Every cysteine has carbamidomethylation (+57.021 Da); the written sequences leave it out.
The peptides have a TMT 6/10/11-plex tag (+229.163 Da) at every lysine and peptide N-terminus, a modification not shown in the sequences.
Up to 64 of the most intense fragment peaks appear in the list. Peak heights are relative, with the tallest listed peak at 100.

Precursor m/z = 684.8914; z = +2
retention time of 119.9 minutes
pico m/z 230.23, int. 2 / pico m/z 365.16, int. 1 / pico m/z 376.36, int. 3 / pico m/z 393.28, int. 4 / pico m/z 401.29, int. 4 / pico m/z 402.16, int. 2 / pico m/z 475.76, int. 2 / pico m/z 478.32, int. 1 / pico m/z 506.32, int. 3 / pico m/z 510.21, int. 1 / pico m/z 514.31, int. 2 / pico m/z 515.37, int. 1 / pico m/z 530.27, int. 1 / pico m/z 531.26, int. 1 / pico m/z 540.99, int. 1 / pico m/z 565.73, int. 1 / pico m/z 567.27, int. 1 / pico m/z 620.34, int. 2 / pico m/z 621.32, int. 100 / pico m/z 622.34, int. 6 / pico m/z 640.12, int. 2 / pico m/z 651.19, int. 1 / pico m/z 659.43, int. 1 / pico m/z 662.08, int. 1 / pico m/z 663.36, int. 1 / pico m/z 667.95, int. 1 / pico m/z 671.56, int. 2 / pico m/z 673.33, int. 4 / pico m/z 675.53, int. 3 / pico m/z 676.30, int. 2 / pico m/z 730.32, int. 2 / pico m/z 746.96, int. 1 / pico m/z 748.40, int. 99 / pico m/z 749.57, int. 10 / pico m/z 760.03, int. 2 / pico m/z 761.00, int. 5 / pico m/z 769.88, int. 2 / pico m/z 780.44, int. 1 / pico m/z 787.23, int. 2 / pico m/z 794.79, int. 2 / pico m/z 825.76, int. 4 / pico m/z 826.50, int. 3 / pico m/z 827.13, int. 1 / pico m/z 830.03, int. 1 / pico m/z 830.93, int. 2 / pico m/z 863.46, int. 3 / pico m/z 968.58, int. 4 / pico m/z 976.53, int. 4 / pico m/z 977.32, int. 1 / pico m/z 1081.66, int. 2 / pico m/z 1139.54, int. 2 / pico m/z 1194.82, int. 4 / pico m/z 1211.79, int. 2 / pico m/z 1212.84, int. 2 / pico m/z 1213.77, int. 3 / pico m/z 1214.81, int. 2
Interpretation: YIDPSYLIR (secure, 99%)
Modified residues: only the fixed ones; Elemental formula: C62[13C]4H102N13[15N]O17; Monoisotopic mass: 1367.7652 Da; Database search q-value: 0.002; Source protein: Pyrophosphate:fructose 6-phosphate phosphotransferase (PAPYR_7759, A0ABQ8UHM6); Organism: Paratrimastix pyriformis; Precursor neutral mass: 1367.768 Da
Annotation: 401.29 y(3), 748.40 y(6), 863.46 y(7), 976.53 y(8), 393.28 b(1), 506.32 b(2), 621.32 b(3), 968.58 b(6), 1081.66 b(7), 1194.82 b(8), 622.34 b(3) M+1, 749.57 y(6) M+1

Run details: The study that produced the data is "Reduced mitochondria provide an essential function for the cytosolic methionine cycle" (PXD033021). Taxon: Paratrimastix pyriformis. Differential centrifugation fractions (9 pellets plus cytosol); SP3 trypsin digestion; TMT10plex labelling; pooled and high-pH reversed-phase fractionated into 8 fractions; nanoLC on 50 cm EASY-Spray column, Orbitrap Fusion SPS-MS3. Sample conditions: material: cells; tmt channels: differential centrifugation subcellular fractions (LOPIT). The digestion used trypsin. Instrument used: Orbitrap Fusion. Fragmentation used: CID. Fragments were measured at unit resolution, so match them within 0.5 m/z.